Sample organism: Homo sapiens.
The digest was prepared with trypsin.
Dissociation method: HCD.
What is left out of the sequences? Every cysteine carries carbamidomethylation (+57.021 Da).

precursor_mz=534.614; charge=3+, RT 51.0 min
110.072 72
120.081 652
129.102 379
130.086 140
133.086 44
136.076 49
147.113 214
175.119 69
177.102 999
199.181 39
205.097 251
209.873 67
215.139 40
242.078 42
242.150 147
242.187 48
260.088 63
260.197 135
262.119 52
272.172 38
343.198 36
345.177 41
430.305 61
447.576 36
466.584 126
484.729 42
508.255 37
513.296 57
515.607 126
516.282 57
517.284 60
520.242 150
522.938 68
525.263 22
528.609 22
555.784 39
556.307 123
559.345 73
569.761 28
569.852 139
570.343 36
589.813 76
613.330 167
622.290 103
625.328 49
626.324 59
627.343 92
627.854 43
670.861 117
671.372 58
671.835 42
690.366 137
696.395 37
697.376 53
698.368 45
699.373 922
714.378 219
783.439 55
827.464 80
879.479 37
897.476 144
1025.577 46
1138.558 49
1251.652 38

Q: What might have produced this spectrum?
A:
- GFGSDLKNSHEAVLK - very strong, 99%

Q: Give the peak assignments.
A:
  110.072 H immonium
  120.081 F immonium
  129.102 y1-18
  130.086 y1-17
  147.113 y1
  177.102 a2
  205.097 b2
  242.078 internal GSD-18
  242.187 y2-18
  260.088 internal GSD
  260.197 y2
  262.119 b3
  430.305 y4
  447.576 y12^3
  466.584 y13^3
  513.296 y9^2
  515.607 y14^3
  528.609 precursor-18^3
  559.345 y5
  622.290 b12^2
  627.343 y11^2
  670.861 y12^2
  690.366 y13-18^2
  699.373 y13^2
  783.439 y7
  879.479 y8-18
  897.476 y8
  1025.577 y9